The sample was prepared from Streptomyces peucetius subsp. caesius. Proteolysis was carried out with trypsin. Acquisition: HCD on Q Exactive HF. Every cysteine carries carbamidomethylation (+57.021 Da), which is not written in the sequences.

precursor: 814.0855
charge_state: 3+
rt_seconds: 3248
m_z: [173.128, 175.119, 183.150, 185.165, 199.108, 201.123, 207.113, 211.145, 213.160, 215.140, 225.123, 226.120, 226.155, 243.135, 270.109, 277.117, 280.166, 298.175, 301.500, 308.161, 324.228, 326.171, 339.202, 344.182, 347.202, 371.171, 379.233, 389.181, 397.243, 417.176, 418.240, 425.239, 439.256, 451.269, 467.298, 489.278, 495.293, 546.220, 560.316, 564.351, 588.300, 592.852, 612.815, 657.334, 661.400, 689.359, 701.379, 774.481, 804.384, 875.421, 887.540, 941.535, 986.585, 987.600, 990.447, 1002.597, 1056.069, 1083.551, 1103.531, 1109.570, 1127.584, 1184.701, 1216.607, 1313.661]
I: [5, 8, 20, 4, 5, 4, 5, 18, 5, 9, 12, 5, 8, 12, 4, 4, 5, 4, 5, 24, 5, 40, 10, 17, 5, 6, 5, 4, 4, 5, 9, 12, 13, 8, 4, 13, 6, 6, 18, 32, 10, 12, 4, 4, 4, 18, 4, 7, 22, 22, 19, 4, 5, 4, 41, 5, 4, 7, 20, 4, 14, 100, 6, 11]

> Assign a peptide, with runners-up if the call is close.
EGTFEPKPGALPLLDADEAAATAR, 99%

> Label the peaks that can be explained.
175.119 y1, 347.202 y3, 418.240 y4, 489.278 y5, 560.316 y6, 689.359 y7, 804.384 y8, 875.421 y9, 990.447 y10, 1103.531 y11, 1216.607 y12, 1313.661 y13, 657.334 y13++, 1127.584 b11, 612.815 b12++, 270.109 b3-H2O, 417.176 b4-H2O, 546.220 b5-H2O, 1109.570 b11-H2O, 226.120 int PGA, 324.228 int LPL, 339.202 int PGAL, 439.256 int PLLD, 451.269 int PKPGA, 564.351 int PKPGAL

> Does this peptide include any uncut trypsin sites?
No missed cleavages.

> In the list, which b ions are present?
b11 and b12.

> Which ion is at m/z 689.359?
The signal at m/z 689.359 is annotated y7: the last 7 residues (EAAATAR), charge 1+.